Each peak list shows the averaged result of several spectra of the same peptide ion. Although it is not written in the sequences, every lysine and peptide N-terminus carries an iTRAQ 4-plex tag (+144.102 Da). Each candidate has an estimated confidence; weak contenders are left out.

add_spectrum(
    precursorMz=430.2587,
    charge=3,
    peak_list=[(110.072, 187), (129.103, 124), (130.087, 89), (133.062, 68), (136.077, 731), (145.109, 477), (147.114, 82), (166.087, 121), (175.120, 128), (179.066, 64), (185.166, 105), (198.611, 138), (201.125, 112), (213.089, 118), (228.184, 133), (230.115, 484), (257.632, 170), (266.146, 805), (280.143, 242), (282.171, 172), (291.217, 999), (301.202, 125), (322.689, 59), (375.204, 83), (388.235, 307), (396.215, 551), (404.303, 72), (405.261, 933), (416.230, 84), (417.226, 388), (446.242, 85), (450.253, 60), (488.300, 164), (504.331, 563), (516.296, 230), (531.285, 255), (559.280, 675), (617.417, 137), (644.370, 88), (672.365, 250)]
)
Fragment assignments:
291.217 → y1+ +K
405.261 → y2+ +N
504.331 → y3+ +V
617.417 → y4+ +I
282.171 → b1+ +H
396.215 → b2+ +N
198.611 → b2++
559.280 → b3+ +Y
280.143 → b3++
672.365 → b4+ +L
388.235 → y2-NH3+
531.285 → a3+
644.370 → a4+
110.072 → imm. H
136.077 → imm. Y
145.109 → intact tag
Peptide: HNYLIVNK
Chance of being right: 99%
Also possible: -
Backbone bonds with an ion: 7 of 7 | Stretches of unproven order: none

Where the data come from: The sample originates from Plasmodium falciparum. Fragmented using HCD.